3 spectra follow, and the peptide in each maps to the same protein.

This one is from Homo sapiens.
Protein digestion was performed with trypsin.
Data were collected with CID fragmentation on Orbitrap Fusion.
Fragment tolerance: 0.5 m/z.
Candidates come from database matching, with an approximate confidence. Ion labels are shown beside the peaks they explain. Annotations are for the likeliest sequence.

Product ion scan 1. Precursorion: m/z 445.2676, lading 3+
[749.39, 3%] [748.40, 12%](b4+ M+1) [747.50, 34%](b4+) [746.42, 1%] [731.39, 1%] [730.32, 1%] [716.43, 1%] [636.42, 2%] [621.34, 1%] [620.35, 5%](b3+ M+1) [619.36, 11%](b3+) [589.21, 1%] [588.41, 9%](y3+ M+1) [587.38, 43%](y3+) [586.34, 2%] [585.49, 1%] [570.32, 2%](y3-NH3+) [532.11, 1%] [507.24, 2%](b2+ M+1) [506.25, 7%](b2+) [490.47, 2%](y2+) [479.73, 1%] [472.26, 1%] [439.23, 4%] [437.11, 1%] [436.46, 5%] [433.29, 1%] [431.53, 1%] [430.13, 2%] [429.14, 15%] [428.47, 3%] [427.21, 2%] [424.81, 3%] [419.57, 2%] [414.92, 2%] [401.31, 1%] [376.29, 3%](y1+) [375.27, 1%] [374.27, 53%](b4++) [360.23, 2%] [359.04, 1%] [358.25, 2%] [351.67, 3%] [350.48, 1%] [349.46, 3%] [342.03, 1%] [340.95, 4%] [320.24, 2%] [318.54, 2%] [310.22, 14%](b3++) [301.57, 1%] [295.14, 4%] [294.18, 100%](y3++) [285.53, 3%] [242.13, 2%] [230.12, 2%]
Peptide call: [+229.1629]-EFLQPNK[+229.1629] - high, 99%

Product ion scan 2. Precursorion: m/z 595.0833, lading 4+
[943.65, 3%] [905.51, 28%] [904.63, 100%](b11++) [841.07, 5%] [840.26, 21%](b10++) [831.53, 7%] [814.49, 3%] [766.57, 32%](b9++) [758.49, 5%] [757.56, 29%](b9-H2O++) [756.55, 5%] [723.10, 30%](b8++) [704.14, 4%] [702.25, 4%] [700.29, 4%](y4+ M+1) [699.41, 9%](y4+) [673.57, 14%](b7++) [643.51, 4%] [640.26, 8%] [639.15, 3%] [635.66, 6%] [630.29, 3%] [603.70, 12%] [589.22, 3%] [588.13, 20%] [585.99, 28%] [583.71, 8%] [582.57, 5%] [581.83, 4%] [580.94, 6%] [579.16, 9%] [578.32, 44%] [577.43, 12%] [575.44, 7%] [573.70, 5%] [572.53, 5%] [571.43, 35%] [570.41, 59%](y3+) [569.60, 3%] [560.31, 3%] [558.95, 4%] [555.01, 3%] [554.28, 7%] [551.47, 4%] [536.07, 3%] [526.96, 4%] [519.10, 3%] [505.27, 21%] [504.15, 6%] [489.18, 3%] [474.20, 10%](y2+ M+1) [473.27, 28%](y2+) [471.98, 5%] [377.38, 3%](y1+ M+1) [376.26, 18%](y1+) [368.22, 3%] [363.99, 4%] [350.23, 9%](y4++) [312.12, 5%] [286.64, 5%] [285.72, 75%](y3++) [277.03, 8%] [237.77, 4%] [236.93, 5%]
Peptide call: [+229.1629]-EK[+229.1629]EEELEVSFEPPK[+229.1629] - high, 99%

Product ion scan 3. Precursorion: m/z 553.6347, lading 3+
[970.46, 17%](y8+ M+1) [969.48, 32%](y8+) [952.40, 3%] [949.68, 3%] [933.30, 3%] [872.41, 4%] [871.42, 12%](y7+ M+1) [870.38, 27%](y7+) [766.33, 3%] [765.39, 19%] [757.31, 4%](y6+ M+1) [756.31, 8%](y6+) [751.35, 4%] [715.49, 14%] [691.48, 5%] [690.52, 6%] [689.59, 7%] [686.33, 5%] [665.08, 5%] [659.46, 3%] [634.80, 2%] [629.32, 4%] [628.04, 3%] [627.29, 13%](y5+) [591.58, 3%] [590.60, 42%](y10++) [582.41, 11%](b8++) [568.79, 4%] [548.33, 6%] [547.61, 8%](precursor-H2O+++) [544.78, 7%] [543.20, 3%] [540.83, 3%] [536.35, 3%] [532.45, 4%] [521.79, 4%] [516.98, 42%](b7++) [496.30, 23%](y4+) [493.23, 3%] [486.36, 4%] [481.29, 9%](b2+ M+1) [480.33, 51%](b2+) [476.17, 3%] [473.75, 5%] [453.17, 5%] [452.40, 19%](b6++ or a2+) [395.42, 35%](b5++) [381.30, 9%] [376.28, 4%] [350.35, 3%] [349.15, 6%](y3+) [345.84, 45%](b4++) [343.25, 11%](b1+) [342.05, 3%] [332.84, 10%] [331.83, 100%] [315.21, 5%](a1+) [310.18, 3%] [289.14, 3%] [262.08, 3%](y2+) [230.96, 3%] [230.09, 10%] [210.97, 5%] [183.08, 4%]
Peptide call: [+229.1629]-IHPIVNEMFSSR - high, 99%

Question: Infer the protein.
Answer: 2'-5'-oligoadenylate synthase 2 (OAS2, P29728).

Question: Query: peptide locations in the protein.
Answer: EFLQPNK (354-360), EKEEELEVSFEPPK (445-458), IHPIVNEMFSSR (695-706).

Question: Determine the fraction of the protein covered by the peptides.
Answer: 33 of 719 amino acid residues (5%).